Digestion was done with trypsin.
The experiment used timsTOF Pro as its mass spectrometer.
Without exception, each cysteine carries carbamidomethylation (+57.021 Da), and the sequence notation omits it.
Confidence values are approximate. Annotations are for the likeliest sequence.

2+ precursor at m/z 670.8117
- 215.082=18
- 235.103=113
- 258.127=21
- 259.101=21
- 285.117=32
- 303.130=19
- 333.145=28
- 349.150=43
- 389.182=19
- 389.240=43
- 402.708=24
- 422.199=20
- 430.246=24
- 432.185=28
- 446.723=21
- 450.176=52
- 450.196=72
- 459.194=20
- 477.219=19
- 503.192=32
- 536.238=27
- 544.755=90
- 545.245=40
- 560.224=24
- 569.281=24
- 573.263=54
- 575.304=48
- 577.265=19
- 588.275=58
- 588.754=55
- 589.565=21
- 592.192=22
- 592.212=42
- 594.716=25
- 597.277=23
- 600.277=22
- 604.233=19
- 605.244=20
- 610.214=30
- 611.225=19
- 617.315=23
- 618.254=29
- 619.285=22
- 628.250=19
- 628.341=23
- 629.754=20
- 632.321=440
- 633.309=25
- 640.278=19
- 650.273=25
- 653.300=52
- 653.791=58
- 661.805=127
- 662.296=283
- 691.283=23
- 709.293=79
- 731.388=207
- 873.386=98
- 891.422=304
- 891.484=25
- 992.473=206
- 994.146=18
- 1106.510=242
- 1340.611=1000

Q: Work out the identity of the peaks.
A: 1340.611 [p] | 632.321 [y6] | 891.422 [y8] | 662.296 [p-NH3 2+] | 1106.510 [y10] | 731.388 [y7] | 992.473 [y9] | 661.805 [p-H2O 2+] | 235.103 [b2] | 544.755 [y10-H2O 2+] | 709.293 [b6] | 450.196 [b4] | 588.275 [y11-H2O 2+] | 588.754 [y11-NH3 2+] | 575.304 [y5] | 389.240 [y3] | 349.150 [b3] | 592.212 [b5-H2O] | 545.245 [y10-NH3 2+] | 285.117 [SNT-H2O internal] | 432.185 [b4-H2O] | 597.277 [y11 2+] | 691.283 [b6-H2O] | 422.199 [a4] | 303.130 [SNT internal]

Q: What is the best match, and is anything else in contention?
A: FSNTCVGGEIEK
Probability correct: 99%

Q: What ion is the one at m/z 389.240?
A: At m/z 389.240 the ion is y3, which denotes the last 3 residues (IEK), charge 1+.

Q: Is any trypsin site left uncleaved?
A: There are none.

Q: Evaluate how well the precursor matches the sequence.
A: The expected m/z is 670.8112, making the error +0.8 ppm.